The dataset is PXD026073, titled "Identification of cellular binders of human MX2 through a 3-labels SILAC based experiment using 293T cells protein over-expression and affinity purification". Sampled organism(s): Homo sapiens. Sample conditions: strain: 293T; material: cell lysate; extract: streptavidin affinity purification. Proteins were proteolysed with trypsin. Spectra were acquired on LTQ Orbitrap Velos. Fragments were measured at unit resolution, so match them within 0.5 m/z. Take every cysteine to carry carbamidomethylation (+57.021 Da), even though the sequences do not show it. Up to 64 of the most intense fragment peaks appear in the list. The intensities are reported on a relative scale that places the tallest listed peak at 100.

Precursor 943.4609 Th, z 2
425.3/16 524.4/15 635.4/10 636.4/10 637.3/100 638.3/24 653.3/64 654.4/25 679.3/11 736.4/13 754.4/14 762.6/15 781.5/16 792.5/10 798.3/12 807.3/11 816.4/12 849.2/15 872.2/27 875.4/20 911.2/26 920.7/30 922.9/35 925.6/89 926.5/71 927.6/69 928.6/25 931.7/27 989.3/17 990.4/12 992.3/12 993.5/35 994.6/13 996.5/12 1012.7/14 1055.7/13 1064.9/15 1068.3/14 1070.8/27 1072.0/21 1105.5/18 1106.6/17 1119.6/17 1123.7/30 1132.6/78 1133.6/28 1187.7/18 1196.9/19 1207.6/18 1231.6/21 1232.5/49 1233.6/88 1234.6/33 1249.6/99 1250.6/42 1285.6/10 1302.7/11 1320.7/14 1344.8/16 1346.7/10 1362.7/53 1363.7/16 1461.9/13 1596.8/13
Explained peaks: 637.3 (y(6)) | 993.5 (y(9) +NNQ) | 1207.6 (y(11) +TL) | 1320.7 (y(12) +L) | 679.3 (b(5)) | 1249.6 (b(10)) | 1346.7 (b(11) +P) | 425.3 (y(4)-H2O) | 1302.7 (y(12)-H2O) | 875.4 (b(7)-H2O) | 989.3 (b(8)-H2O) | 1231.6 (b(10)-H2O) | 1232.5 (b(10)-NH3) | 638.3 (y(6) 13C) | 994.6 (y(9) 13C) | 1250.6 (b(10) 13C)
Ranking:
1. (ac)-DFNFLTLNNQPPPGNR (confidence 30%)
Measured neutral mass: 1884.907 Da